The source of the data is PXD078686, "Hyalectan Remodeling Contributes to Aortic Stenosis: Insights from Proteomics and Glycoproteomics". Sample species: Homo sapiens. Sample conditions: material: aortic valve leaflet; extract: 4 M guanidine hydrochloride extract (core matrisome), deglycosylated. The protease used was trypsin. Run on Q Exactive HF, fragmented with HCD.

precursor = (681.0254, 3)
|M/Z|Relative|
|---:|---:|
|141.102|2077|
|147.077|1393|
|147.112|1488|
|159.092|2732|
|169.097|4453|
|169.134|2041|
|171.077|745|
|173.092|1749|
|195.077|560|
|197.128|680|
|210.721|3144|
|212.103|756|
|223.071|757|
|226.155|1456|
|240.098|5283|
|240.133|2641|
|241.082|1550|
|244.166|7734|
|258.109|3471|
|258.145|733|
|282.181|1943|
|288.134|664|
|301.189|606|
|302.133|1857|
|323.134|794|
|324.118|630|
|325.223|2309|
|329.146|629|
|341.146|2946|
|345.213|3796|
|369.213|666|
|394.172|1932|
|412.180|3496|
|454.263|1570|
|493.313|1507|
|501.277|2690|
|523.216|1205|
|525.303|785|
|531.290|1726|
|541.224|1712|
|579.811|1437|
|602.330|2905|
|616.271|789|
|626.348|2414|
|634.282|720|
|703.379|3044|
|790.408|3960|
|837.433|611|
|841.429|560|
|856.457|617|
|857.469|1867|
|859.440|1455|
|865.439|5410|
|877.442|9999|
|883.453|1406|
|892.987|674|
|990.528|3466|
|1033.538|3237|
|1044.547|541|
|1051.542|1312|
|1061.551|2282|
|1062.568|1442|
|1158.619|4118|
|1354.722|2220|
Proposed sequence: EQTAEKPVPALSSTAWTPK
Confidence in the match: near certain
Mods: none
Elemental formula: C91H145N23O30
Monoisotopic mass: 2040.0528 Da
Explained intensity: 76%
Bond coverage: 11 of 18
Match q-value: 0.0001
Order not fixed by the main ion series: E1-Q2, T3-V8, P9-A10
Annotation: y1 +K = 147.112, y2 +P = 244.166, y3 +T = 345.213, y4 +W = 531.290, y5 +A = 602.330, y6 +T = 703.379, y7 +S = 790.408, y8 +S = 877.442, y9 +L = 990.528, y11 +PA = 1158.619, y11^2 = 579.811, b2 +EQ = 258.109, b8 = 883.453, b10 +PA = 1051.542, y2-H2O = 226.155, y8-H2O = 859.440, y10-NH3 = 1044.547, b2-H2O = 240.098, b2-NH3 = 241.082, b3-H2O = 341.146, b4-H2O = 412.180, b5-H2O = 541.224, b8-H2O = 865.439, b10-H2O = 1033.538, PA-CO internal = 141.102, PA internal = 169.097, PV-CO internal = 169.134, TA internal = 173.092, PV internal = 197.128, EK-H2O internal = 240.133, EK internal = 258.145, PAL internal = 282.181, WT internal = 288.134, TAE internal = 302.133, KPV internal = 325.223, PALS internal = 369.213, EKPV internal = 454.263, W immonium = 159.092